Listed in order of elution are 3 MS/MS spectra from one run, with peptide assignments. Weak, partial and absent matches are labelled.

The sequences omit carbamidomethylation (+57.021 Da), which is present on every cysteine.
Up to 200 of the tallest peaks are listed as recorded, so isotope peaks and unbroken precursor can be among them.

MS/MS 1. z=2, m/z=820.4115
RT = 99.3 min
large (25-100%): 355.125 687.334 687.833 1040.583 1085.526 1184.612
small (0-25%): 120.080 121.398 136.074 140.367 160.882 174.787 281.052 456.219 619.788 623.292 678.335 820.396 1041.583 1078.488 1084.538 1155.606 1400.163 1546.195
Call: unassigned
Measured neutral mass: 1638.808 Da

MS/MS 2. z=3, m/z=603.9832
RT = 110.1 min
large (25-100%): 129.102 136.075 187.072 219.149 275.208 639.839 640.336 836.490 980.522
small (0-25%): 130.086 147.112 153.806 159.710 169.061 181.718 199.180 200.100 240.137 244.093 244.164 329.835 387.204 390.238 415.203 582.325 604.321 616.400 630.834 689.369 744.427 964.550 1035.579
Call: no confident match
Measured neutral mass: 1808.928 Da

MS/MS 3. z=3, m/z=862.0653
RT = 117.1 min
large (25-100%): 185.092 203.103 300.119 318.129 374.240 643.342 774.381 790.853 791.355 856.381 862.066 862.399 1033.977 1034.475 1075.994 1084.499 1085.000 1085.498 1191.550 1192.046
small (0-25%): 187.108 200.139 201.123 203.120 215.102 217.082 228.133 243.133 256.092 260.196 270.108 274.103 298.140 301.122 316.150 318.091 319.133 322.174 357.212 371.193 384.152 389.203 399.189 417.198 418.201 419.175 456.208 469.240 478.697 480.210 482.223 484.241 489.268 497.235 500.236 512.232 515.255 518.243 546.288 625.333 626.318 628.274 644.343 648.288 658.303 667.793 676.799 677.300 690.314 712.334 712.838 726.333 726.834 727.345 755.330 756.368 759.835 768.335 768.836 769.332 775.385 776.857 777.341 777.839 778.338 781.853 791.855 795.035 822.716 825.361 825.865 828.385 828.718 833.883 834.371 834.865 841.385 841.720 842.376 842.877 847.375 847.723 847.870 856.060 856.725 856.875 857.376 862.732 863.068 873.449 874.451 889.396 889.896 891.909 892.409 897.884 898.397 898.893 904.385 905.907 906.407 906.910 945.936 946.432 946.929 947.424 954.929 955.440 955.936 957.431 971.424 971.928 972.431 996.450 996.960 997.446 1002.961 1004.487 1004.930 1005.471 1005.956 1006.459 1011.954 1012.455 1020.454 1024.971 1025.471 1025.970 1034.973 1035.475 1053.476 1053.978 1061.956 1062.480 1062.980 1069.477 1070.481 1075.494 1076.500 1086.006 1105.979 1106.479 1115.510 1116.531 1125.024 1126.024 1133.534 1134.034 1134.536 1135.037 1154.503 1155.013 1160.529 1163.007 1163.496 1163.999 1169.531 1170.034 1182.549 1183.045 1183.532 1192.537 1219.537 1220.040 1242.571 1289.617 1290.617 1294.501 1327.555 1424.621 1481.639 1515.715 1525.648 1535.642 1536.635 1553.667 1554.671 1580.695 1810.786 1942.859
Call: not identified
Measured neutral mass: 2583.174 Da

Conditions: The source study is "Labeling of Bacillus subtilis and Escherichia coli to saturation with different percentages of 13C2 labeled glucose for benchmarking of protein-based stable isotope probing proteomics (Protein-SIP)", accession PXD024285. The study covers Escherichia coli and Bacillus subtilis subsp. subtilis 6051-HGW. Cell pellets lysed in SDS/DTT buffer at 95 °C, FASP tryptic digestion; 400-800 ng peptides on C18 precolumn and 50 cm PepMap C18 column, 140 min gradient, Q Exactive Plus, MS1 resolution 70,000, data-dependent MS/MS. Sample details: strain: K12; material: cells; medium: M9 minimal medium with glucose; treatment: glucose-2-13C labeling; dose: 0% 13C2 glucose (natural abundance). Protease: trypsin. The fragmentation method was HCD, and the measurements were made on Q Exactive Plus.